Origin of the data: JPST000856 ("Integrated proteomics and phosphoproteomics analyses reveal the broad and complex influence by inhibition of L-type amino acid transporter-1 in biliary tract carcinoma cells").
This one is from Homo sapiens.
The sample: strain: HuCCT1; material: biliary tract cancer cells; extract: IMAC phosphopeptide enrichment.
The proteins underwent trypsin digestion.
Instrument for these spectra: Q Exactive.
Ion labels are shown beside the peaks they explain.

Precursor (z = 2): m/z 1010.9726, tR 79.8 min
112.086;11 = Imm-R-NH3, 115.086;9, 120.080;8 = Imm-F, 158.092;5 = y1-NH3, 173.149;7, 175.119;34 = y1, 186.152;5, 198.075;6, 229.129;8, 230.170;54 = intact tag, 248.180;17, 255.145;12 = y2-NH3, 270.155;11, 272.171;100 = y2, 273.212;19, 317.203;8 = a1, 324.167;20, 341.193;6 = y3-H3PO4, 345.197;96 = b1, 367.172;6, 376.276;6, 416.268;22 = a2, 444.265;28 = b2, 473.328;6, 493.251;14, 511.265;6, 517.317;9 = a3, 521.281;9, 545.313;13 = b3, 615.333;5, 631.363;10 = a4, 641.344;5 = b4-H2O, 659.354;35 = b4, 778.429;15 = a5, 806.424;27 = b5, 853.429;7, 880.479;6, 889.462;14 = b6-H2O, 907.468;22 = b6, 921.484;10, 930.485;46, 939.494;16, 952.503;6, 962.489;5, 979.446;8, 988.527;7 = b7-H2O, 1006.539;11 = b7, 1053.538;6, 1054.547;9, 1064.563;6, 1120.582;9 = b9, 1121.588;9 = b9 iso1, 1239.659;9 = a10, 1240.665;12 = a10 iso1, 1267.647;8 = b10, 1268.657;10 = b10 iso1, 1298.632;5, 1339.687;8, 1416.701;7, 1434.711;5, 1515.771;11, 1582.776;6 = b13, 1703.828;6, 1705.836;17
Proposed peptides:
  [+229.1629]-DVTNFTVGGFAPM[+15.9949]S[+79.9663]PR - 99%
Elemental formula: C83[13C]4H135N21[15N]O29PS; Calculated mass: 2019.9328 Da; Precursor mass error: -1.1 ppm; Bonds covered: 12 of 15; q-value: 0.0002; Source protein: Transcription elongation factor SPT5 (SUPT5H, O00267); Protein's organism: Homo sapiens; Observed mass: 2019.931 Da; Stretches of unproven order: A11-M13